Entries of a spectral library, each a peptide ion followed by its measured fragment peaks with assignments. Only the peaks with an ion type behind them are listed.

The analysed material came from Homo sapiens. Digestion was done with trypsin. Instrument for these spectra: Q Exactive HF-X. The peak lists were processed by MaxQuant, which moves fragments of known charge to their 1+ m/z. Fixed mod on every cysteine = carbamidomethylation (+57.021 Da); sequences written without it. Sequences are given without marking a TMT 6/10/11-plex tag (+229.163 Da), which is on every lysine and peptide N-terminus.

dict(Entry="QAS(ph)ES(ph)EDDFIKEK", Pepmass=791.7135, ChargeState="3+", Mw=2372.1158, peak_mz=np.array([101.071,102.055,120.081,230.170,330.234,358.229,376.276,401.271,429.266,487.308,498.288,505.318,627.331,862.576,975.661,1122.729,1237.756,1352.783,1481.824,1550.848,1679.889]), i=np.array([5,16,10,100,17,40,21,5,17,3,12,12,6,16,9,51,22,5,4,4,4]), ann=["Imm-Q","Imm-E","Imm-F","intact tag","a(1)","b(1)","y(1)","a(2)","b(2)","y(2)-H2O","b(3)-H3PO4","y(2)","b(4)-H3PO4","y(3)","y(4)","y(5)","y(6)","y(7)","y(8)","y(9)-H3PO4","y(10)-H3PO4"])
ID confidence: 99%

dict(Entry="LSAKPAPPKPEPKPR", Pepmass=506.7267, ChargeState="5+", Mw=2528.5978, peak_mz=np.array([112.087,158.093,175.119,230.171,255.146,272.172,315.259,343.255,473.329,501.322,516.334,552.371,558.016,681.414,726.483,778.466,830.587,858.583,952.579,998.677,1026.672,1309.841,1406.893,1486.915,1503.943,1574.983,1578.036,1672.032,1776.137,1804.132,2100.317,2187.357,2230.446,2258.443]), i=np.array([6,3,24,100,8,8,4,6,16,5,8,5,10,4,94,4,11,49,25,15,39,4,17,5,79,7,30,17,10,50,3,17,7,26]), ann=["Imm-R-NH3","y(1)-NH3","y(1)","intact tag","y(2)-NH3","y(2)","a(1)","b(1)","a(3)","b(3)","internal SAK","internal PPK","y(11) 3+","internal PKPE","y(4)","internal PPKPE","a(4)","b(4)","y(6)","a(6)","b(6)","y(7)","y(8)","y(9)-NH3","y(9)","y(10)","b(9)","y(11)","a(11)","b(11)","y(13)","y(14)","a(13)","b(13)"])
ID confidence: 90%

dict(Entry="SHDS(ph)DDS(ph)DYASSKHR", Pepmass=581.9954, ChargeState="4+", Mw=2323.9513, peak_mz=np.array([110.072,112.087,136.076,157.109,158.093,175.119,227.635,230.171,289.209,312.179,317.203,368.648,426.267,436.252,445.298,448.768,454.262,569.290,638.311,753.338,756.470,843.502,868.366,914.539,966.343,1060.580,1077.603,1150.392,1192.630,1261.653,1376.680,1491.707]), i=np.array([32,7,21,5,6,62,41,33,4,5,28,3,16,5,3,5,41,48,29,69,11,41,38,69,5,6,100,7,29,39,53,11]), ann=["Imm-H","Imm-R-NH3","Imm-Y","y(1)-H2O","y(1)-NH3","y(1)","b(2) 2+","intact tag","a(1)","y(2)","b(1)","b(4) 2+","a(2)","b(2)-H2O","internal SK","y(6)-H2O 2+","b(2)","b(3)","b(4)-H3PO4","b(5)-H3PO4","y(4)","y(5)","b(6)-H3PO4","y(6)","b(6)","y(7)-NH3","y(7)","b(8)-H3PO4","y(8)","y(9)-H3PO4","y(10)-H3PO4","y(11)-H3PO4"])
ID confidence: 99%

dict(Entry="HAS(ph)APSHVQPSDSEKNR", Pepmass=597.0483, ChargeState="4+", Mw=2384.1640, peak_mz=np.array([110.072,112.087,157.098,175.119,184.119,185.092,197.104,207.088,209.140,225.099,228.135,230.171,237.135,272.136,304.141,322.152,324.168,339.235,367.230,423.238,438.267,507.289,549.279,563.803,578.327,629.394,636.332,646.422,675.380,762.411,862.497,899.471,977.526,998.540,1064.557,1144.585,1161.609,1271.657,1272.644,1289.668,1371.715,1388.737,1425.712,1525.796,1594.811,1612.830,1709.880]), i=np.array([82,3,3,10,1,2,2,2,8,4,4,17,6,2,1,2,2,2,11,2,4,11,1,4,52,1,14,8,4,33,55,33,4,10,9,2,100,2,47,23,1,31,2,7,3,4,5]), ann=["Imm-H","Imm-R-NH3","internal PS-CO","y(1)","b(1) 2+","internal PS","internal SH-CO","internal SH-H2O","internal HV-CO","internal SH","internal VQ","intact tag","internal HV","y(2)-NH3","internal PSH-H2O","internal PSH","internal SHV","a(1)","b(1)","y(5)-NH3 2+","b(2)","b(3)-H3PO4","internal PSHVQ","b(9)-H3PO4 2+","b(4)-H3PO4","y(3)-NH3","y(9)-H2O 2+","y(3)","b(5)-H3PO4","b(6)-H3PO4","y(5)","b(7)-H3PO4","y(6)","b(8)-H3PO4","y(7)","y(8)-NH3","y(8)","y(9)-H2O","y(9)-NH3","y(9)","y(10)-NH3","y(10)","b(12)-H3PO4","y(11)","y(12)-H2O","y(12)","y(13)"])
ID confidence: 99%

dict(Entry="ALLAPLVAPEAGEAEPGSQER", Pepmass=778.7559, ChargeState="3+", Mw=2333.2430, peak_mz=np.array([101.071,102.055,158.093,175.119,230.171,240.098,258.109,298.140,301.208,310.213,355.162,414.292,484.206,527.377,555.243,598.414,656.301,673.328,695.467,780.557,802.371,808.552,873.409,907.620,978.657,1002.453,1059.472,1130.511,1259.555,1356.605]), i=np.array([14,21,3,24,83,8,10,25,9,4,6,19,4,34,3,100,7,66,27,9,7,52,17,6,14,3,21,15,6,24]), ann=["Imm-Q","Imm-E","y(1)-NH3","y(1)","intact tag","internal EAG-H2O","internal EAG","internal APE","b(1)","internal PLV","internal PEAG","b(2)","internal PEAGE","b(3)","internal PEAGEA","b(4)","y(6)-NH3","y(6)","b(5)","a(6)","y(7)","b(6)","y(8)","b(7)","b(8)","y(9)","y(10)","y(11)","y(12)","y(13)"])
ID confidence: 99%